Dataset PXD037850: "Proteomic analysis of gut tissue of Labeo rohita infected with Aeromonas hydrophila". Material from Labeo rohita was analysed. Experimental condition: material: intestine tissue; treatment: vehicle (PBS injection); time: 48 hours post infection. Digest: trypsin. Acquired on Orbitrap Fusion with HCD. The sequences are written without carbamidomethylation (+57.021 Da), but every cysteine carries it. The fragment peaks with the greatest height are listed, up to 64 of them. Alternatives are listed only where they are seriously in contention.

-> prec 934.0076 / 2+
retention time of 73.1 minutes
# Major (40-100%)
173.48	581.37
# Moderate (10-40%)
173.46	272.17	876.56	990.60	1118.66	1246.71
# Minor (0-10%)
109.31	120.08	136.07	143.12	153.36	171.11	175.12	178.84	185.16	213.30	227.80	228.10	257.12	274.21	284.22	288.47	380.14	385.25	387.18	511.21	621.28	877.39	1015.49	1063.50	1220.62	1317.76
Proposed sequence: AVTDYAQQNPVVPVLPR (confidence 0.99)
Calculated mass: 1865.9999 Da | Precursor mass error: +0.4 ppm | Species: Labeo rohita | Neutral mass: 1866.001 Da
What each peak is:
y_1	175.12
y_2	272.17
y_3	385.25
y_5	581.37
y_8	876.56
y_9	990.60
y_10	1118.66
y_11	1246.71
y_12	1317.76
b_2	171.11
b_4	387.18
b_6	621.28
b_8	877.39
a_2	143.12
int(TDY)	380.14
immonium Y	136.07